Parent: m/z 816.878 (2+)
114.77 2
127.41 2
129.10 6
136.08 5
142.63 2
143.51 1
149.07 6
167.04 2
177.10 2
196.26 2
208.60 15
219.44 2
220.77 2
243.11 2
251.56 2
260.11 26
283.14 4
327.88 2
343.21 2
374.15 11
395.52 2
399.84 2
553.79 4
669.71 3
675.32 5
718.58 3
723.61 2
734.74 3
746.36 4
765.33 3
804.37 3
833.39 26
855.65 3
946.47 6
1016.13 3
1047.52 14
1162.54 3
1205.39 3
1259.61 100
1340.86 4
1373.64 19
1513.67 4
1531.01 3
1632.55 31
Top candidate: MQNPDTLSAMSNPRA (prob. 99%)
Molecular formula: C65H109N21O24S2
Calculated mass: 1631.7396 Da
Explained intensity: 63%
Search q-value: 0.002
Precursor neutral mass: 1631.741 Da
Order not fixed by the main ion series: M1-Q2, M10-N12, P13-A15
Matched peaks:
- internal QN, 243.11
- b2, 260.11
- y3, 343.21
- b3, 374.15
- y6, 675.32
- y7, 746.36
- y8, 833.39
- y9, 946.47
- y10, 1047.52
- y11, 1162.54
- y12, 1259.61
- y13, 1373.64

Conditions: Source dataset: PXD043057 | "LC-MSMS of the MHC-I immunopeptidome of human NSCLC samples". Species sampled: Homo sapiens. Sample details: material: lung tumor tissue; clinical group: non-small cell lung carcinoma; extract: MHC class I immunoprecipitation (W6/32), eluted peptides. The peptides under study were measured in the absence of a protease digestion step. The peptides were measured on orbitrap.